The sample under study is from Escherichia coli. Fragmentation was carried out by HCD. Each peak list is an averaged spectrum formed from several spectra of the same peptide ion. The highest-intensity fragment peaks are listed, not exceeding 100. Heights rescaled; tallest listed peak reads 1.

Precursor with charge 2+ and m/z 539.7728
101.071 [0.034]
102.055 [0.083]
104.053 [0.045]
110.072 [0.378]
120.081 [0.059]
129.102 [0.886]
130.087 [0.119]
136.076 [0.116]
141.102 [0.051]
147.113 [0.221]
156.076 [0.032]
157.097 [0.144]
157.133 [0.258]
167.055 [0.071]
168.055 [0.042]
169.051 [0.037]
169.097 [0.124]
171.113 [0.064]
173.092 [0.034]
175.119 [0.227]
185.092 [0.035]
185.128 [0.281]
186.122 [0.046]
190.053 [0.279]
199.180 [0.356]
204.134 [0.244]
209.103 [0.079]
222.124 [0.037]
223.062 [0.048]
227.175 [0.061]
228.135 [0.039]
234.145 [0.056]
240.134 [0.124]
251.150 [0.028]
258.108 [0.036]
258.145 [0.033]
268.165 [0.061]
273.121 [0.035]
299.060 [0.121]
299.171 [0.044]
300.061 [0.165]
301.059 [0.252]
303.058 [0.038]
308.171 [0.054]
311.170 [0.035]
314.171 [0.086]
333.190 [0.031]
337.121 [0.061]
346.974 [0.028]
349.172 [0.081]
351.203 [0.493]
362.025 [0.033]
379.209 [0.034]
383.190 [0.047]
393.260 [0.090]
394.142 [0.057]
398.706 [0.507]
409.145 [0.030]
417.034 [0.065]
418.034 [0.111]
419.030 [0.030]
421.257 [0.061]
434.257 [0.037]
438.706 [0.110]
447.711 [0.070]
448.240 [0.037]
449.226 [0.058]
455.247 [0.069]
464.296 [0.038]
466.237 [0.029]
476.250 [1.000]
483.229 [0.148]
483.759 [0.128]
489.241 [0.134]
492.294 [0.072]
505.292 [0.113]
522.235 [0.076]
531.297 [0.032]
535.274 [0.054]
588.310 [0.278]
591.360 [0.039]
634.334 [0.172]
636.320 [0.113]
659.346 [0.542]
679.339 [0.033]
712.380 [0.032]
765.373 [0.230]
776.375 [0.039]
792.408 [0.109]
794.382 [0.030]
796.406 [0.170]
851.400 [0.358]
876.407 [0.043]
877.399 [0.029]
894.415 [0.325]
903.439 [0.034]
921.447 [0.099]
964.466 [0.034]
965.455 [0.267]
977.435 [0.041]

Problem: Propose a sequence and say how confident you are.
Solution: {"IAEMEAMKR": "99%"}

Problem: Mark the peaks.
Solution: 175.119 y1, 434.257 y3, 505.292 y4, 634.334 y5, 765.373 y6, 383.190 y6(2+), 894.415 y7, 447.711 y7(2+), 965.455 y8, 483.229 y8(2+), 185.128 b2, 314.171 b3, 876.407 y7-18, 877.399 y7-17, 438.706 y7-18(2+), 157.133 a2, 102.055 Imm-E, 104.053 Imm-M

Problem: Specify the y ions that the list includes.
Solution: y1, y3, y4, y5, y6, y7 and y8.

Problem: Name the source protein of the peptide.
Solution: Methyl-accepting chemotaxis protein III (trg, P05704), residues 86 to 94.

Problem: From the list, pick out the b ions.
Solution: b2 and b3.

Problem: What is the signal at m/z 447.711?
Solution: m/z 447.711 is y7(2+): the last 7 residues (EMEAMKR), charge 2+.